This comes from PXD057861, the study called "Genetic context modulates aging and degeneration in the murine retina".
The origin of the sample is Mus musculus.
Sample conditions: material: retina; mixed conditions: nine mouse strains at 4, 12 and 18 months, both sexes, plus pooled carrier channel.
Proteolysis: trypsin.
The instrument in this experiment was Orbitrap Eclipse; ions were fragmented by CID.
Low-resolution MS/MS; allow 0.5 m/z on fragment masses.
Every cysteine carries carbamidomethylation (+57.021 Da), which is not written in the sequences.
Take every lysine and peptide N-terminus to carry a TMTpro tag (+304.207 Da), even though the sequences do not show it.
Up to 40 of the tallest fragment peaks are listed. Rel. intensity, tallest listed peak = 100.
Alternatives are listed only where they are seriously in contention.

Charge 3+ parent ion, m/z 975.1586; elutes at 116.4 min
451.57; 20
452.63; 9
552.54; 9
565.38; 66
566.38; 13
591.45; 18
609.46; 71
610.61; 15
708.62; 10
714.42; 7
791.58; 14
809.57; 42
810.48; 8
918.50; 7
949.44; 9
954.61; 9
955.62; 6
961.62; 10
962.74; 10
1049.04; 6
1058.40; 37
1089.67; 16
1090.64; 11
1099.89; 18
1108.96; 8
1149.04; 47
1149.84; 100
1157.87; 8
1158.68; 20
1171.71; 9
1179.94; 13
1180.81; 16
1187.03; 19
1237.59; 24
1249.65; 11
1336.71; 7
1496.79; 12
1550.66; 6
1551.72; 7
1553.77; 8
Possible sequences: {"FIPEGLQCSCGPDWYTVGTK": 0.99}
Theoretical neutral mass: 2922.4541 Da | Mass error: -0.1 ppm | Matched intensity: 71% | Cleavages seen: 13 of 19 | From protein: Short-wave-sensitive opsin 1 (Opn1sw, P51491) | Location: 173-192 | Organism: Mus musculus
Annotation: 451.57 -> y1; 552.54 -> y2; 609.46 -> y3; 708.62 -> y4; 809.57 -> y5; 1158.68 -> y7; 714.42 -> y10^2; 1179.94 -> y18^2; 565.38 -> b2; 961.62 -> b6; 1089.67 -> b7; 1249.65 -> b8; 1336.71 -> b9; 1496.79 -> b10; 1553.77 -> b11; 1058.40 -> b15^2; 1108.96 -> b16^2; 1187.03 -> b18^2; 591.45 -> y3-H2O; 954.61 -> y6-H2O; 1049.04 -> b15-H2O^2; 1149.04 -> b17-H2O^2; 791.58 -> b4 or y5-H2O; 452.63 -> y1+i; 566.38 -> b2+i; 610.61 -> y3+i; 810.48 -> y5+i; 1090.64 -> b7+i